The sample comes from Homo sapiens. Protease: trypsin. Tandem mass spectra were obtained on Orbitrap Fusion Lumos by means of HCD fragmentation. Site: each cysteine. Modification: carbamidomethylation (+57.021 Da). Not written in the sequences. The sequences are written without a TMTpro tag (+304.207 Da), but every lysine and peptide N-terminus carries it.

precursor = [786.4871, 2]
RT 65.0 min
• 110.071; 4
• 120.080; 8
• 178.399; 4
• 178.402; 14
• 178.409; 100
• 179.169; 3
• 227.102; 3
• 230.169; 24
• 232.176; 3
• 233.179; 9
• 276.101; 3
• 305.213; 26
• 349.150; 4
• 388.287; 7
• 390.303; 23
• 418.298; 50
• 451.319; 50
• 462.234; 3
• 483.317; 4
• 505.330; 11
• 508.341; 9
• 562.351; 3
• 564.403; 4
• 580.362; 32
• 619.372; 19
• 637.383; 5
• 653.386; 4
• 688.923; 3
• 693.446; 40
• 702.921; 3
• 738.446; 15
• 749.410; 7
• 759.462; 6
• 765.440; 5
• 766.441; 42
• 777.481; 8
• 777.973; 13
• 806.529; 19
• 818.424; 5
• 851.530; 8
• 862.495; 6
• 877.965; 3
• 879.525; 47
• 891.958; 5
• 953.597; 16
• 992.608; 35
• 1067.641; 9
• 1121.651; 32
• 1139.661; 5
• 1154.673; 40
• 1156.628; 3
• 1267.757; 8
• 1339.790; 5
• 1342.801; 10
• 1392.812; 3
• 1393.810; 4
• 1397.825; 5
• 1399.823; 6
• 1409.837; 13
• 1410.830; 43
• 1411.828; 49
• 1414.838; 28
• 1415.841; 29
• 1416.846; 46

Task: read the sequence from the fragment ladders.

Neutral precursor mass: 1570.960 Da, from m/z 786.4871 at charge 2+.

With water plus a proton (19.018) as the starting point, the y ladder from the C-terminus reads:
y1 451.319: +432.301 = K(+304.21)
y2 580.362: +129.043 = E
y3 693.446: +113.084 = L/I
y4 806.529: +113.083 = L/I
y5 953.597: +147.068 = F
y6 1067.641: +114.044 = N
y7 1154.673: +87.032 = S
Last y ion to whole peptide (MH+): 417.29 = L/I with the terminal +304.21

Take a proton (1.007) as the start and read the b series from the N-terminus:
b1 418.298: +417.291 = L/I with the terminal +304.21
b2 505.330: +87.032 = S
b3 619.372: +114.042 = N
b4 766.441: +147.069 = F
b5 879.525: +113.084 = L/I
b6 992.608: +113.083 = L/I
b7 1121.651: +129.043 = E
The gap from the last b ion to the whole peptide (MH+, less water) is 432.31, which corresponds to K(+304.21)

ISNFLLEK matches; calculated mass 1570.958 Da. The steps do not tell L from I, so the letters chosen there are not shown by the ladders.

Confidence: 0.99
Peak annotations:
- 120.080: imm(F)
- 305.213: whole tag
- 349.150: int SNF
- 390.303: a1
- 418.298: b1
- 451.319: y1
- 462.234: int SNFL
- 505.330: b2
- 562.351: y2-18
- 580.362: y2
- 619.372: b3
- 693.446: y3
- 738.446: a4
- 749.410: b4-17
- 766.441: b4
- 777.481: p-18(2+)
- 777.973: p-17(2+)
- 806.529: y4
- 851.530: a5
- 862.495: b5-17
- 879.525: b5
- 953.597: y5
- 992.608: b6
- 1067.641: y6
- 1121.651: b7
- 1154.673: y7